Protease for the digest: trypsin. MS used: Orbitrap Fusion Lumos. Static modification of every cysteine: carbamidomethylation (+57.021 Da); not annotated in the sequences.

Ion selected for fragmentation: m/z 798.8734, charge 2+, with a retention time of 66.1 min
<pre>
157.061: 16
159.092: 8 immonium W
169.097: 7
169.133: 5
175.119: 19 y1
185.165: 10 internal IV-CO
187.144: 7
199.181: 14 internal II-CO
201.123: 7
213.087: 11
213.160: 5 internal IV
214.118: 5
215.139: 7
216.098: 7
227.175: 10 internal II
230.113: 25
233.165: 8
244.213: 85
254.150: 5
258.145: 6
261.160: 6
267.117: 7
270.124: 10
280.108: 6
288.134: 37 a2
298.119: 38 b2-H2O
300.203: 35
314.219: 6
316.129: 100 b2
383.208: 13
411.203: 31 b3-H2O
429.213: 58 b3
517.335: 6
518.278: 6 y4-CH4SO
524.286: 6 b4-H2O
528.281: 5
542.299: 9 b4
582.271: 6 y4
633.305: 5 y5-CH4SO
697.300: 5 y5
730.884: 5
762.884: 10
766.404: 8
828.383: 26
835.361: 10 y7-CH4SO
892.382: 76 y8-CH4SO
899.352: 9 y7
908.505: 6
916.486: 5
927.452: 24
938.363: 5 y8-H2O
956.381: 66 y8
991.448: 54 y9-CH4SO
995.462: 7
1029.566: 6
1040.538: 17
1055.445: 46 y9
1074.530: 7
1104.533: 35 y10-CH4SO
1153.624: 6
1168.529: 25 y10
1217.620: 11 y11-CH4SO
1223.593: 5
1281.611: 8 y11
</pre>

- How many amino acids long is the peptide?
  Peptide length = 13 residues.

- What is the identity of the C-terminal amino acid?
  Residue: arginine (R).

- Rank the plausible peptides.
  EWIIVGSDDM(ox)M(ox)IR (confident)